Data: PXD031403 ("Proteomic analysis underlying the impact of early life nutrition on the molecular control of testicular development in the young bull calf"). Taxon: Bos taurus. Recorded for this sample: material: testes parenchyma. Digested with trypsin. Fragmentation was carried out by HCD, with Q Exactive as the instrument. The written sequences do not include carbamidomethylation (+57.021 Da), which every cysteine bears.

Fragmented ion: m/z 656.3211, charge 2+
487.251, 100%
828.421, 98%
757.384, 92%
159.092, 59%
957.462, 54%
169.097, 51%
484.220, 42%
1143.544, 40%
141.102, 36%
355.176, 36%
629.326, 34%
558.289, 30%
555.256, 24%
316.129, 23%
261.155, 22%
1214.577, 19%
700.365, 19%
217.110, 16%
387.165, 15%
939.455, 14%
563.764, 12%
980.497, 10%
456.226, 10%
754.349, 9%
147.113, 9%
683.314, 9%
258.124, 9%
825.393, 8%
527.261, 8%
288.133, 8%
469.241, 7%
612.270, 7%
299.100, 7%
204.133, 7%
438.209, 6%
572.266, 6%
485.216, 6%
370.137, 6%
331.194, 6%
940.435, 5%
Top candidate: PAWEAGAAAPEGGK
Match confidence: 99%
Modified residues: none; Molecular formula: C58H86N16O19; Precursor mass error: +1.6 ppm; Explained intensity: 93%; Taxon: Bos taurus; Neutral mass: 1310.628 Da
Peaks accounted for: 141.102 = a2, 147.113 = y1, 159.092 = imm(W), 169.097 = b2, 204.133 = y2, 258.124 = internal AW, 261.155 = y3, 288.133 = internal WE-28, 316.129 = internal WE, 355.176 = b3, 387.165 = internal AWE, 456.226 = a4, 469.241 = y5-18, 484.220 = b4, 487.251 = y5, 527.261 = a5, 555.256 = b5, 558.289 = y6, 563.764 = y12-17^2, 629.326 = y7, 683.314 = b7, 700.365 = y8, 754.349 = b8, 757.384 = y9, 825.393 = b9, 828.421 = y10, 939.455 = y11-18, 940.435 = y11-17, 957.462 = y11, 1143.544 = y12, 1214.577 = y13